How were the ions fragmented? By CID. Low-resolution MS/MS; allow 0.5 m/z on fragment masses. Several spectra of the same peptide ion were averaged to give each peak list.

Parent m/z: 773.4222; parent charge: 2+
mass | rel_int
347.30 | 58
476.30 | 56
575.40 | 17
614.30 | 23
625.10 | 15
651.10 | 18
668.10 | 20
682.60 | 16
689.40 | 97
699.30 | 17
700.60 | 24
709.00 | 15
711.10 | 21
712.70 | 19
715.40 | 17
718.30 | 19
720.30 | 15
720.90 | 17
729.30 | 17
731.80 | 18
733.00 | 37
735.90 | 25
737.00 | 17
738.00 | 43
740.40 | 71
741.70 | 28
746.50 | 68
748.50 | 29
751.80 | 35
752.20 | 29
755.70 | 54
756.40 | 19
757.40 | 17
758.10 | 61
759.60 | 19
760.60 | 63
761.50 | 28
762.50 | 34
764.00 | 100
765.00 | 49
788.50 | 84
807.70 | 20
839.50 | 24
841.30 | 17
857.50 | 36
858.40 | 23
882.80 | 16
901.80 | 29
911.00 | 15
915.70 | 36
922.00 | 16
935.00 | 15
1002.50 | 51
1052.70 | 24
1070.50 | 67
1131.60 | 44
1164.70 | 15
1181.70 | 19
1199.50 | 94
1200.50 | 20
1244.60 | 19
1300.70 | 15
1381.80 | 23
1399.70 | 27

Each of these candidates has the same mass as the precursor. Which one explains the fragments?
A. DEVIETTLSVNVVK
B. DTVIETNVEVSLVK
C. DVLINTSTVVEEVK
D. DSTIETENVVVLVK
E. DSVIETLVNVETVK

Choice E (DSVIETLVNVETVK).

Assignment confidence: 99%
Peaks accounted for: 764.00 = parent-H2O(2+) | 689.40 = y6 | 1199.50 = b11 | 788.50 = y7 | 740.40 = b7-H2O | 1070.50 = b10 | 347.30 = y3 | 476.30 = y4 | 1002.50 = y9 | 1131.60 = y10 | 857.50 = b8 | 901.80 = y8 | 1399.70 = b13 | 1052.70 = b10-H2O | 839.50 = b8-H2O | 858.40 = b8 iso1 | 1381.80 = b13-H2O | 1200.50 = b11 iso1 | 1244.60 = y11 | 1181.70 = b11-H2O | 575.40 = y5 | 1300.70 = b12